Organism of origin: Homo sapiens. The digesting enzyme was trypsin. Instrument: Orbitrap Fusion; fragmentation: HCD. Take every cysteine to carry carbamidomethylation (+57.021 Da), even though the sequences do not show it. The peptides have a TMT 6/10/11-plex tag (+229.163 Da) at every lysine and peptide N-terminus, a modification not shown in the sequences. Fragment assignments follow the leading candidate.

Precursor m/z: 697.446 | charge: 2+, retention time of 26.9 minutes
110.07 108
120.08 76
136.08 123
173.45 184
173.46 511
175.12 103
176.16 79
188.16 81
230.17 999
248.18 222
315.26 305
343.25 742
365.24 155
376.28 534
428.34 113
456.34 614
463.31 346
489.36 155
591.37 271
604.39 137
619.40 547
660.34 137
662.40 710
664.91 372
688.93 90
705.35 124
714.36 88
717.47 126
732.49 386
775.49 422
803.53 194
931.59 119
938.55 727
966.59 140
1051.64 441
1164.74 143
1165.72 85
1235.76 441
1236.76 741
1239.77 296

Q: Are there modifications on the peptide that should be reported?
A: No modification to report.

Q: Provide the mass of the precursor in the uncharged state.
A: Computed: 1392.877 Da. Method: (m/z − 1.00728) × 2.

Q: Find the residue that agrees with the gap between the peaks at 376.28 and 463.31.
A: Difference 87.03, in line with serine (S) (residue mass 87.03).

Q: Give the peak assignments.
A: y1 at 376.28, y2 at 463.31, y3 at 591.37, y4 at 662.40, y5 at 775.49, y6 at 938.55, y7 at 1051.64, b1 at 343.25, b2 at 456.34, b3 at 619.40, b4 at 732.49, b5 at 803.53, a1 at 315.26, a2 at 428.34, p-NH3^2 at 688.93, immonium Y at 136.08, tag ion at 230.17

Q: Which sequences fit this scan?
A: LIYIAQSK (secure, 99%)